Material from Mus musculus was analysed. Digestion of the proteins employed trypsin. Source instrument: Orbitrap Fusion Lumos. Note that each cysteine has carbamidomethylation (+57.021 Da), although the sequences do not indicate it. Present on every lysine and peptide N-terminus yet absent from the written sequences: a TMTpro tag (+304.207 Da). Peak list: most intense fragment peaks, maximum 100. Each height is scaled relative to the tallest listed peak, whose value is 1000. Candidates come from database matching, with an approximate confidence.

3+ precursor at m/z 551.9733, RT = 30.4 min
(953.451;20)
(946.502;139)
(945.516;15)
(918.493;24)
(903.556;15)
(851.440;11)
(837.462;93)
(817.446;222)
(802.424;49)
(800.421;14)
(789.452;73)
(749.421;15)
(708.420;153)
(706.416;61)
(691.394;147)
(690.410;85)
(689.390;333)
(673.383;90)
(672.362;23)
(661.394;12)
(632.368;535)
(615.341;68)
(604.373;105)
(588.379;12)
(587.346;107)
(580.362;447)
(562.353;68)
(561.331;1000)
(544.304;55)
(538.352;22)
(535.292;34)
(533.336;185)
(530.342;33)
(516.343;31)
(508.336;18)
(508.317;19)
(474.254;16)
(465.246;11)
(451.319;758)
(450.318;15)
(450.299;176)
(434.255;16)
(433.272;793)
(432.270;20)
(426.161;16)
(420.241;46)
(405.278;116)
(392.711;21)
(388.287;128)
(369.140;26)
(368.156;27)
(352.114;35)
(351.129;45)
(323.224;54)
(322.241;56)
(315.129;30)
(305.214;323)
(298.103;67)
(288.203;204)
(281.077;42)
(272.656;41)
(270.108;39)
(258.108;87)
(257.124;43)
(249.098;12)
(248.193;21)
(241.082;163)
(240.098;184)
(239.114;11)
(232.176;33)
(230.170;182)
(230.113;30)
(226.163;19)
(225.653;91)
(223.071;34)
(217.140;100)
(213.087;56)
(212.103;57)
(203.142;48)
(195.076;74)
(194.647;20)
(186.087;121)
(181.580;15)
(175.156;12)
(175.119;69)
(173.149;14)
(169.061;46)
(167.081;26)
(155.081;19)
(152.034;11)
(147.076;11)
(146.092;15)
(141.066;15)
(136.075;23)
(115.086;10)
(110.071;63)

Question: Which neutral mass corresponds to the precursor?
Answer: It comes to 1652.898 Da, via (m/z − 1.00728) × 3.

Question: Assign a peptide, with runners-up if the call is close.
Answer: QQAGQEQEK
Est. probability: 99%

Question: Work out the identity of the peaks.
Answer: internal GQ = 186.087, y1²⁺ = 226.163, internal QE-CO = 230.113, internal QE-H2O = 240.098, internal QAG = 257.124, internal QE = 258.108, whole tag = 305.214, internal GQE = 315.129, a1 = 405.278, b1 = 433.272, y1 = 451.319, y5-H2O²⁺ = 474.254, a2 = 533.336, b2-NH3 = 544.304, b2 = 561.331, y2-H2O = 562.353, y2 = 580.362, a3 = 604.373, b3-NH3 = 615.341, b3 = 632.368, a4 = 661.394, b4-NH3 = 672.362, b4 = 689.390, y3-H2O = 690.410, y3-NH3 = 691.394, y3 = 708.420, a5 = 789.452, b5-NH3 = 800.421, b5 = 817.446, y4 = 837.462

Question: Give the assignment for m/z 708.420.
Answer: The m/z 708.420 peak is y3, meaning the last 3 residues (QEK), charge 1+.

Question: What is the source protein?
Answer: Outer kinetochore KNL1 complex subunit ZWINT (Zwint, Q9CQU5), residues 202 to 210.

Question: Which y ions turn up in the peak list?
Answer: y1, y2, y3 and y4.

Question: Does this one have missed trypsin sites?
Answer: None present.